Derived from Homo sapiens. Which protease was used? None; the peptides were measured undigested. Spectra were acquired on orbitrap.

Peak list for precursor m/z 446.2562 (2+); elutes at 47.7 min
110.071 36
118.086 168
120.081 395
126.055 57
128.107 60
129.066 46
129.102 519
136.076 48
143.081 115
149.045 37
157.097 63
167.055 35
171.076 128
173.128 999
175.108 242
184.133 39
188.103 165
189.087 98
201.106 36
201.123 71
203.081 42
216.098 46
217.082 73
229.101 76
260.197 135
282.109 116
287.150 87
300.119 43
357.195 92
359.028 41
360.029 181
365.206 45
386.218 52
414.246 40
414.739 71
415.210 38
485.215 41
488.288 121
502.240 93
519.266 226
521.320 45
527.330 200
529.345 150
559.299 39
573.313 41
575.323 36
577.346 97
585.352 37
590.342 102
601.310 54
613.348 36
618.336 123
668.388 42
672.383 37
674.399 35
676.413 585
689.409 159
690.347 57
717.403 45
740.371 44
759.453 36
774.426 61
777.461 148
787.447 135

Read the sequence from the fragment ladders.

For the precursor at m/z 446.2562 in charge state 2+, the neutral mass is 890.498 Da.

From a start of water plus a proton (19.018), the y ions read from the C-terminal end:
y1 118.086: +99.068 = V
y2 175.108: +57.022 = G
y ion 529.345: +354.237 = unidentified residues
y ion 676.413: +147.068 = F
y ion 777.461: +101.048 = T
From the final y ion to the full peptide (MH+): 114.04 = N

b series (read from the N-terminus; start 1.007, a proton):
b2 216.098: +215.091 = possibly N + T, or Q + S (order not shown)
b4 519.266: +303.168 = possibly F + R (order not shown)
b5 618.336: +99.070 = V
b6 717.403: +99.067 = V
b7 774.426: +57.023 = G
Whole peptide (MH+, less water) minus the last b ion: 99.07 = V

The complement of y 529.345 lies 156.10 from b 519.266: R

The sequence assigned to this spectrum is NTFRVVGV, and its computed mass is 890.497 Da.

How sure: near certain, 99%
Marked peaks:
118.086 → y1
120.081 → immonium F
157.097 → y2-H2O
175.108 → y2
188.103 → a2
216.098 → b2
502.240 → b4-NH3
519.266 → b4
529.345 → y5
590.342 → a5
601.310 → b5-NH3
618.336 → b5
676.413 → y6
689.409 → a6
717.403 → b6
759.453 → y7-H2O
774.426 → b7
777.461 → y7